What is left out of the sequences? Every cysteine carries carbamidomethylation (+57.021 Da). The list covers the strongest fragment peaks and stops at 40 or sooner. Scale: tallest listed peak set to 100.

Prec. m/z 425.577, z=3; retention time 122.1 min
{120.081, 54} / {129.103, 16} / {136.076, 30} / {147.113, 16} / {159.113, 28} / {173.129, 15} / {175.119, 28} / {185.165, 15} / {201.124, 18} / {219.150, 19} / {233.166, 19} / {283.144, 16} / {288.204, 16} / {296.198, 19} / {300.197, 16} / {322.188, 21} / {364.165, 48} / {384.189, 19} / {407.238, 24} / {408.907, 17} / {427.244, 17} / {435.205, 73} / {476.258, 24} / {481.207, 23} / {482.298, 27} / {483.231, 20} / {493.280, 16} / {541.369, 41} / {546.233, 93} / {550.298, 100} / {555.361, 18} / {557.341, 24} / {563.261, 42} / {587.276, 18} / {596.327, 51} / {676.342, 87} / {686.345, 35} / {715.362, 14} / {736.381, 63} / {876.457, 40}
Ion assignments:
147.113,y1
364.165,y3
435.205,y4
563.261,y5
676.342,y6
876.457,y8
300.197,b3
129.103,y1-H2O
546.233,y5-NH3
482.298,b5-H2O
159.113,a2
Plausible peptides:
* SVLVTVLQACGK	firm, 99%
Modifications: only the fixed ones
Formula: C55H99N15O17S
Intensity explained: 38%
Bond coverage: 7 of 11
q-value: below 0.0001
Residues whose order the peaks leave open: S1-L3, T5-V6, C10-G11

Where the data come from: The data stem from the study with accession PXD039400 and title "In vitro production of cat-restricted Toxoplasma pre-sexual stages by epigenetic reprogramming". Organisms in this study: Homo sapiens and Toxoplasma gondii RH. The sample: strain: RH AP2XII-1 mAID / AP2XI-2 mAID; material: infected human foreskin fibroblast cells; genotype: AP2XII-1 and AP2XI-2 conditional double knockdown (auxin-inducible degron); treatment: indole-3-acetic acid (AP2 depletion); time: 48 h; medium: DMEM with 10% fetal bovine serum. The peptides come from proteins digested with trypsin. Measured on Q Exactive HF.